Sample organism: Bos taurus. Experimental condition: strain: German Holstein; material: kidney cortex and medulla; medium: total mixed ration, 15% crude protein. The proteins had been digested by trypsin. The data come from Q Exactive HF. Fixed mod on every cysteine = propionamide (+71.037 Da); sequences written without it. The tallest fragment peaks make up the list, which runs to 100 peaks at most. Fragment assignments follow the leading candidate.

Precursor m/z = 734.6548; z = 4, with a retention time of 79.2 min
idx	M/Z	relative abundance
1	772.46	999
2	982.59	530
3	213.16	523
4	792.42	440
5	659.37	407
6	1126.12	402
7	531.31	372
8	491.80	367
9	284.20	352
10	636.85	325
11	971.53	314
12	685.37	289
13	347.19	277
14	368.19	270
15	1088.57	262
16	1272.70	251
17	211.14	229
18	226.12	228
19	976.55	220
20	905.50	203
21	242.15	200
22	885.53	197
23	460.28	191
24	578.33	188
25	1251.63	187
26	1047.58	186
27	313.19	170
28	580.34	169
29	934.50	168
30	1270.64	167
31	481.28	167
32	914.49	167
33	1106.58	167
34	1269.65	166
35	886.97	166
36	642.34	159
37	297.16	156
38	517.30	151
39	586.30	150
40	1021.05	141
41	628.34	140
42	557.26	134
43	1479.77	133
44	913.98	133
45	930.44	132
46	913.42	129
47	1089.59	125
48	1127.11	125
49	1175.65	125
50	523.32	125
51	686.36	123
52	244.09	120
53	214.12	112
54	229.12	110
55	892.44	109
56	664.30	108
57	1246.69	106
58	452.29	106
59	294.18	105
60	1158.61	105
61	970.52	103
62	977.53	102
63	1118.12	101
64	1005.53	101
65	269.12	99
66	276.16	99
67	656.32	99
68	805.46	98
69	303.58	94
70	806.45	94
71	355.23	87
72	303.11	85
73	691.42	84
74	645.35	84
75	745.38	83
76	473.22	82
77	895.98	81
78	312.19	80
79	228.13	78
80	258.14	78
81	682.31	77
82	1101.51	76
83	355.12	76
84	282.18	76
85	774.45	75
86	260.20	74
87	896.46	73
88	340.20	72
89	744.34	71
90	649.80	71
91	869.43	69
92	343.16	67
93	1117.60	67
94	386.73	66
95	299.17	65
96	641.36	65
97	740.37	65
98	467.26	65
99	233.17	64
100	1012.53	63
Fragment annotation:
ion	m/z
y2 +EK	276.16
y3 +A	347.19
y4 +I	460.28
y5 +A	531.31
y6 +Q	659.37
y7 +L	772.46
y7 2+	386.73
y8 +I	885.53
y9 +P	982.59
y9 2+	491.80
y11 +TY	1246.69
y17 2+	913.98
y18 2+ +L	970.52
y19 2+ +T	1021.05
y21 2+ +PL	1126.12
y22 2+ +V	1175.65
b2 +IV	213.16
b3 +A	284.20
b4 +A	355.23
b6 +GC	586.30
b7 +V	685.37
b18 2+	895.98
y2-H2O	258.14
y6-H2O	641.36
y6-NH3	642.34
y19-NH3 2+	1012.53
y21-NH3 2+	1117.60
b18-H2O 2+	886.97
PL internal	211.14
LGG internal	228.13
LQ internal	242.15
VAAG internal	299.17
AGC internal	303.11
LQA internal	313.19
LGGD internal	343.16
PILQ internal	452.29
PILQA internal	523.32
y17 2+ iso1	914.49
Suggested sequence: IVAAGCVPLTLGGDHTITYPILQAIAEK
Estimated probability: 0.99
Next best: n/a
Mods: only the fixed ones | Molecular formula: C133H219N33O39S | Theoretical neutral mass: 2934.5889 Da | Error: +0.4 ppm | Matched intensity: 48% | Cleavages seen: 18 of 27 | Protein match: Guanidino acid hydrolase, mitochondrial (AGMAT, A0A3Q1N858) | Protein positions: 157-184 | Protein's organism: Bos taurus
Probably co-isolated: IDEAQVEQDAQALFQAGELK (3+), giving b2 229.12, y2 260.20, y5 517.30, b5 557.26, y6 645.35, b6 656.32, y7 792.42, y8 905.50, b8 913.42, y9 976.55